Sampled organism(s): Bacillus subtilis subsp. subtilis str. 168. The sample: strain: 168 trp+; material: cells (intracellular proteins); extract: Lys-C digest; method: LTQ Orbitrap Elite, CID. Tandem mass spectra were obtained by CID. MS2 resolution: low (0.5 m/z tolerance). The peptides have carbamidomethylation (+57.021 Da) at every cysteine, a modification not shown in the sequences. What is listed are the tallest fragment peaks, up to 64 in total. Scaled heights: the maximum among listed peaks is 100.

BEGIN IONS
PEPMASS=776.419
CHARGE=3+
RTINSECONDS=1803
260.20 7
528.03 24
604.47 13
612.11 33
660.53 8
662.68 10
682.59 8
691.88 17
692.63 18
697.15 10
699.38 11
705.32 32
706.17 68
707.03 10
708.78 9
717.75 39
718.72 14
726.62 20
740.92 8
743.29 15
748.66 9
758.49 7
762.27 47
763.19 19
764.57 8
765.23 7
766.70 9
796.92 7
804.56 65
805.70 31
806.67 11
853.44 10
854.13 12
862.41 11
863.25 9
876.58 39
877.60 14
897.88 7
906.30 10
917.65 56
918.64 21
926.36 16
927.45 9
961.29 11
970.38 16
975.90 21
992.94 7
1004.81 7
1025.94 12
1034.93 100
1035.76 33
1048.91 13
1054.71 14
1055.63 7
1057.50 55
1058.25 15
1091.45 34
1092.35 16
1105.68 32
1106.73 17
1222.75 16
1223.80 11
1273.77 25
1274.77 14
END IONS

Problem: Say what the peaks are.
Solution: 260.20: y2 +LK, 604.47: y5 +SQE, 804.56: y7 +SL, 917.65: y8 +L, 1054.71: y9 +H, 528.03: y9(2+), 1222.75: y11 +PA, 612.11: y11(2+), 662.68: y12(2+) +T, 726.62: y13(2+) +Q, 926.36: y16(2+) +QRD, 975.90: y17(2+) +V, 1057.50: y18(2+) +Y, 705.32: y18(3+), 876.58: b7, 1004.81: b8 +Q, 1105.68: b9 +T, 1273.77: b11 +PA, 706.17: b12(2+) +H, 762.27: b13(2+) +L, 906.30: b16(2+) +SLS, 970.38: b17(2+) +Q, 1034.93: b18(2+) +E, 1091.45: b19(2+) +L, 697.15: b12-H2O(2+), 796.92: b14-H2O(2+), 961.29: b17-H2O(2+), 862.41: b15(2+) or y15(2+), 805.70: y7 M+1, 877.60: b7 M+1, 918.64: y8 M+1, 1055.63: y9 M+1, 1106.73: b9 M+1, 1223.80: y11 M+1, 1274.77: b11 M+1

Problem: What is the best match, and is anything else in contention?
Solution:
1) TLYVQRDQTPAHLSLSQELK | 99%

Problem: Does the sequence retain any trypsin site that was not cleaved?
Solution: Yes; the enzyme missed 1, after R6.

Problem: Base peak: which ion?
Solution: That peak, m/z 1034.93, is b18(2+): the first 18 residues (TLYVQRDQTPAHLSLSQE), charge 2+.

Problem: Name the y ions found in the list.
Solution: y2, y5, y7, y8, y9, y11, y12, y13, y16, y17 and y18.

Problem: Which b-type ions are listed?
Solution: b7, b8, b9, b11, b12, b13, b16, b17, b18 and b19.